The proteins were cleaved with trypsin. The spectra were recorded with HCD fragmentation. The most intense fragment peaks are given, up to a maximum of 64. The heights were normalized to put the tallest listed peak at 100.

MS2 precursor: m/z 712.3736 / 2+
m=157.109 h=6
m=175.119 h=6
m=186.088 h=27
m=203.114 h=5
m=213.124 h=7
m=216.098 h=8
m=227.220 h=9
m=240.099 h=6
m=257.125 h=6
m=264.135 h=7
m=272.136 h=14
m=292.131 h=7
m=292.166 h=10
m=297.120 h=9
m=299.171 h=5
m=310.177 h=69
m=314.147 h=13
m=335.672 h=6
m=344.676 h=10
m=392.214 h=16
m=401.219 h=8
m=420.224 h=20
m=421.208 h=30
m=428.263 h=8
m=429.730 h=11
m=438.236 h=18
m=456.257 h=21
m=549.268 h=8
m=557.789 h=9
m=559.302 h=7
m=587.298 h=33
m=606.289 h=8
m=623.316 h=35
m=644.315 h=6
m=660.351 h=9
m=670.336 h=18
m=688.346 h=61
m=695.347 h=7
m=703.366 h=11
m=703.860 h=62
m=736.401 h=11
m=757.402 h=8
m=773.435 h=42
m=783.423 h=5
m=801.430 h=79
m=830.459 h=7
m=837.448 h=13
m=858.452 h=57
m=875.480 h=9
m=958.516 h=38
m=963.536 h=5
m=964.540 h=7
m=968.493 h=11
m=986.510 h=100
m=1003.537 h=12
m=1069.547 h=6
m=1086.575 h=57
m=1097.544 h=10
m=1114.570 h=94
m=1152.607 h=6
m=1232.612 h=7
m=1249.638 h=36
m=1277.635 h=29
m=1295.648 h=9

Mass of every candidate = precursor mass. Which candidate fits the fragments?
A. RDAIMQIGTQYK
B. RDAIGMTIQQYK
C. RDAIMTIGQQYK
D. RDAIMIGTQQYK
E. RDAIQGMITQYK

Answer: C, RDAIMTIGQQYK. b and y ion matches: 12 for A, 13 for B, 20 for C, 15 for D and 11 for E.

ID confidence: 99%
Explained peaks: {"GQ internal": 186.088, "QQ internal": 257.125, "QY-CO internal": 264.135, "b2": 272.136, "QY internal": 292.131, "y2-H2O": 292.166, "IGQ internal": 299.171, "y2": 310.177, "GQQ internal": 314.147, "b6-H2O(2+)": 335.672, "b6(2+)": 344.676, "b7-H2O(2+)": 392.214, "b7(2+)": 401.219, "y3-H2O": 420.224, "y3-NH3": 421.208, "a4": 428.263, "b8(2+)": 429.730, "y3": 438.236, "b4": 456.257, "y4-NH3": 549.268, "b10(2+)": 557.789, "a5": 559.302, "b5": 587.298, "y5-NH3": 606.289, "y5": 623.316, "a6": 660.351, "b6-H2O": 670.336, "b6": 688.346, "p-H2O(2+)": 703.366, "p-NH3(2+)": 703.860, "y6": 736.401, "a7": 773.435, "b7-H2O": 783.423, "b7": 801.430, "a8": 830.459, "y7": 837.448, "b8": 858.452, "a9": 958.516, "y8": 968.493, "b9": 986.510, "a10": 1086.575, "b10-NH3": 1097.544, "b10": 1114.570, "y10": 1152.607, "y11-H2O": 1249.638, "b11": 1277.635}